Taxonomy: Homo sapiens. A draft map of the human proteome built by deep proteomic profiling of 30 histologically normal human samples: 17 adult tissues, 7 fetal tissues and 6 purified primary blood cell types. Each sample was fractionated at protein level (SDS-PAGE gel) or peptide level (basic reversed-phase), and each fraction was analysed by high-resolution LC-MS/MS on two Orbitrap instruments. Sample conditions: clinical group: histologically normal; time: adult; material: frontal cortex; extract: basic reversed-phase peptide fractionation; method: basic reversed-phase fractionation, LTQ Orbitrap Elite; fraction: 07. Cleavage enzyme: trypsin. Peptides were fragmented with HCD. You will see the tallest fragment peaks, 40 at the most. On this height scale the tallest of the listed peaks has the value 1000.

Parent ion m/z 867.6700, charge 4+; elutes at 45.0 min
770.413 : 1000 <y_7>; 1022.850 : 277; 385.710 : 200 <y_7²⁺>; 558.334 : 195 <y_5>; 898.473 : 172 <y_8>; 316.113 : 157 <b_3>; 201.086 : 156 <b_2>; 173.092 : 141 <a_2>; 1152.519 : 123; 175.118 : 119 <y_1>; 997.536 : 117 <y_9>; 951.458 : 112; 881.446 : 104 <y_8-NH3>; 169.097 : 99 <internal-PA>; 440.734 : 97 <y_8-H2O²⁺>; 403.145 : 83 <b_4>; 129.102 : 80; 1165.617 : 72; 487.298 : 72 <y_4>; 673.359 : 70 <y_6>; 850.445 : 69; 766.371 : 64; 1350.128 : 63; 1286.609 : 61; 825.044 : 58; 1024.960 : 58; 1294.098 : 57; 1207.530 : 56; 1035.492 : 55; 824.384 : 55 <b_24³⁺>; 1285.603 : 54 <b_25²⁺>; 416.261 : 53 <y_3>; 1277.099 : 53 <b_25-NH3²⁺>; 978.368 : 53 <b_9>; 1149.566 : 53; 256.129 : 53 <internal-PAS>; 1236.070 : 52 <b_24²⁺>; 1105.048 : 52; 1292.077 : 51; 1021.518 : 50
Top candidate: AEDSPEGYEKEGLGDRGEKPASPAVQPDAALQR
Confidence in the match: 90%
Molecular formula: C146H231N43O55
Precursor mass error: -2.6 ppm
Intensity explained: 69%
Species: Homo sapiens